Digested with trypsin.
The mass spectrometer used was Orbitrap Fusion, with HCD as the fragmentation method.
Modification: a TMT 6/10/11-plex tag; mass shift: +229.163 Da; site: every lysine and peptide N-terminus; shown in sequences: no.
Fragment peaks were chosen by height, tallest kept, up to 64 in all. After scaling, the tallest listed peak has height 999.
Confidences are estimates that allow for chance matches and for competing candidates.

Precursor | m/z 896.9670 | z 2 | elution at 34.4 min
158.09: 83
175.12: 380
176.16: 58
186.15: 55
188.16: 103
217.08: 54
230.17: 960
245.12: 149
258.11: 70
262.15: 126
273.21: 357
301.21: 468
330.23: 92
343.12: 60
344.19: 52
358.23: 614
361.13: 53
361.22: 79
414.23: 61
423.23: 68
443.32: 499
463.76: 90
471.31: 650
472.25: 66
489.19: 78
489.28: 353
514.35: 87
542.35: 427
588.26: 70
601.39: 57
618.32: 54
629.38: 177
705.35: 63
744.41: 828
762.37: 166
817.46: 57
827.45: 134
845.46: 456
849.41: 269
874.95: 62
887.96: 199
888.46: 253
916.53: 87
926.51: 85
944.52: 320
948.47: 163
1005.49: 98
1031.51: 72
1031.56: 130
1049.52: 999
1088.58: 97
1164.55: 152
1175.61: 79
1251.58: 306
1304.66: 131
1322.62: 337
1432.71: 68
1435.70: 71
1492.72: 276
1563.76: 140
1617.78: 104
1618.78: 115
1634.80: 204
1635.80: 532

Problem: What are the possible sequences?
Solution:
1. AGLASDTVSGSEQVSR (0.99)

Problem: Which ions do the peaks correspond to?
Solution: [(158.09, "y1-NH3"), (175.12, "y1"), (217.08, "int. DT"), (230.17, "intact tag"), (245.12, "y2-NH3"), (258.11, "int. EQ"), (262.15, "y2"), (273.21, "a1"), (301.21, "b1"), (330.23, "a2"), (344.19, "y3-NH3"), (358.23, "b2"), (361.13, "int. SGSE"), (361.22, "y3"), (443.32, "a3"), (471.31, "b3"), (472.25, "y4-NH3"), (489.28, "y4"), (514.35, "a4"), (542.35, "b4"), (601.39, "a5"), (618.32, "y5"), (629.38, "b5"), (705.35, "y6"), (744.41, "b6"), (762.37, "y7"), (817.46, "a7"), (827.45, "b7-H2O"), (845.46, "b7"), (849.41, "y8"), (887.96, "precursor-H2O^2"), (888.46, "precursor-H2O^2 13C"), (916.53, "a8"), (926.51, "b8-H2O"), (944.52, "b8"), (948.47, "y9"), (1031.51, "y10-H2O"), (1031.56, "b9"), (1049.52, "y10"), (1088.58, "b10"), (1164.55, "y11"), (1175.61, "b11"), (1251.58, "y12"), (1304.66, "b12"), (1322.62, "y13"), (1432.71, "b13"), (1435.70, "y14"), (1492.72, "y15")]

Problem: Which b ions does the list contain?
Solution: b1, b2, b3, b4, b5, b6, b7, b8, b9, b10, b11, b12 and b13.

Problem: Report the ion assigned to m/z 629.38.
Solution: The m/z 629.38 peak is b5, meaning the first 5 residues (AGLAS), charge 1+.

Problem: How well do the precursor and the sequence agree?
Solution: m/z calculated: 896.9656. Resulting error: +1.6 ppm.